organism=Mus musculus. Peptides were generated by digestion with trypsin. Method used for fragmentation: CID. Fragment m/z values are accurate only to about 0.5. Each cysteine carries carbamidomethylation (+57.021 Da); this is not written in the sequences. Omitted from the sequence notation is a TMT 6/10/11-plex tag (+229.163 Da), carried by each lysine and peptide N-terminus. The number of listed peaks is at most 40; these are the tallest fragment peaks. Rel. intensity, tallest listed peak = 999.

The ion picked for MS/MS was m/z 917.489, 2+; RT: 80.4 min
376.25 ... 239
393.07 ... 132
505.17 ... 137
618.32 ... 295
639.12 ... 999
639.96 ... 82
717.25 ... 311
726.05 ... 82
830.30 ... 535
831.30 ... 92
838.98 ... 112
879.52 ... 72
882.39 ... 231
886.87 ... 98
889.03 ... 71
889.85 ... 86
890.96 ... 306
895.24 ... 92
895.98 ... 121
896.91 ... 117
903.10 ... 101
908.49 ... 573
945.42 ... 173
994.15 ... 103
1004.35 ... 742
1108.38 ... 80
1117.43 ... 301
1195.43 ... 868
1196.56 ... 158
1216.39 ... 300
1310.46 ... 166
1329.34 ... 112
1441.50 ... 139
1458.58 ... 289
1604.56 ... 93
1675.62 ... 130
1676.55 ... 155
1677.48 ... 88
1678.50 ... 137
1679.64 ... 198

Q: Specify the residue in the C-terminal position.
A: That is lysine (K).

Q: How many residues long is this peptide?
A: The peptide has 11 residues.

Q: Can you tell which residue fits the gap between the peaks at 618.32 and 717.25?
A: Subtraction gives 98.93, which matches the residue mass of valine (V) (99.07).

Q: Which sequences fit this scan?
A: YMDSYDIVLEK - 99%

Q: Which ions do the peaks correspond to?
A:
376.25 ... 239 y1
393.07 ... 132 b1
505.17 ... 137 y2
618.32 ... 295 y3
639.12 ... 999 b3
639.96 ... 82 b3 isotope
717.25 ... 311 y4
726.05 ... 82 b4
830.30 ... 535 y5
831.30 ... 92 y5 isotope
838.98 ... 112 ?
879.52 ... 72 ?
882.39 ... 231 ?
886.87 ... 98 ?
889.03 ... 71 b5
889.85 ... 86 ?
890.96 ... 306 ?
895.24 ... 92 ?
895.98 ... 121 ?
896.91 ... 117 ?
903.10 ... 101 ?
908.49 ... 573 prec-H2O 2+
945.42 ... 173 y6
994.15 ... 103 ?
1004.35 ... 742 b6
1108.38 ... 80 y7
1117.43 ... 301 b7
1195.43 ... 868 y8
1196.56 ... 158 y8 isotope
1216.39 ... 300 b8
1310.46 ... 166 y9
1329.34 ... 112 b9
1441.50 ... 139 y10
1458.58 ... 289 b10
1604.56 ... 93 ?
1675.62 ... 130 ?
1676.55 ... 155 ?
1677.48 ... 88 ?
1678.50 ... 137 ?
1679.64 ... 198 ?

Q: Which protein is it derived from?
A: 7-methylguanosine phosphate-specific 5'-nucleotidase (Nt5c3b, Q3UFY7), residues 264 to 274.